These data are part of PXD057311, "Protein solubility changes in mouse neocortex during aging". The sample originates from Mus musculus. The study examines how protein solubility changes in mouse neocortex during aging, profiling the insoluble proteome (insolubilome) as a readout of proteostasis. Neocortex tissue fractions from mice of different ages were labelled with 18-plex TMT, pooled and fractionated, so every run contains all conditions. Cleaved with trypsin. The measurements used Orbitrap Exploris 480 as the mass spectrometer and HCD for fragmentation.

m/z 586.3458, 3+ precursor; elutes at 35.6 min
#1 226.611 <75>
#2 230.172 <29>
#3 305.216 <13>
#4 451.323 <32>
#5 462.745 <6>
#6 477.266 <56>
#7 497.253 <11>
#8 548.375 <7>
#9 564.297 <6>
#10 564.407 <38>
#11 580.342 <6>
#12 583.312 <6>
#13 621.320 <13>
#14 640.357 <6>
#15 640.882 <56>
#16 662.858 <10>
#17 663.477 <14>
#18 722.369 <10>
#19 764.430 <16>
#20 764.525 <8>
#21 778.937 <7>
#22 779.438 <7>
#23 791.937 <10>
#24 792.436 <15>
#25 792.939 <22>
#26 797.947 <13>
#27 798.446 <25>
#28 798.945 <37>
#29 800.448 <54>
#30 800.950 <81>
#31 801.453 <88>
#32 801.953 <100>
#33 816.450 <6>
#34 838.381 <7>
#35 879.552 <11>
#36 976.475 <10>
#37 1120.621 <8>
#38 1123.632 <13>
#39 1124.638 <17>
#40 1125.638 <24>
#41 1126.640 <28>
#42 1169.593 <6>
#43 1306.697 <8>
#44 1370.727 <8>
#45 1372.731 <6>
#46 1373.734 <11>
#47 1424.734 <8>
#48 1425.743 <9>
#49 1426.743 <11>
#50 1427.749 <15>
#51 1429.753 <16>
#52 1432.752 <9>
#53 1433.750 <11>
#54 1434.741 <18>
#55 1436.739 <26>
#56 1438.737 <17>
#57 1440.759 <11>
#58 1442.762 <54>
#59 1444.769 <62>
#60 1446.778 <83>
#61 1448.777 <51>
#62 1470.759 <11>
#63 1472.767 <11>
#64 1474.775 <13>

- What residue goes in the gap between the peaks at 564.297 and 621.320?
  Gap 57.023: glycine (G), residue mass 57.021.

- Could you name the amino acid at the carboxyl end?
  Lysine (K)

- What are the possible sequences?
  [+304.2071]-GDSGTRDTVLK[+304.2071] (confidence 0.99)

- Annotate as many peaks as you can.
  cleaved tag	305.216
y1	451.323
b2	477.266
b7^2+	497.253
b3	564.297
y2	564.407
prec-18^3+	580.342
b4	621.320
y9^2+	640.882
y3	663.477
b5	722.369
y4	764.525
y5	879.552
b7-17	976.475
b10	1306.697

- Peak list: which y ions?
  y1, y2, y3, y4, y5 and y9.

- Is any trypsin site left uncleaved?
  It contains 1, located after R6.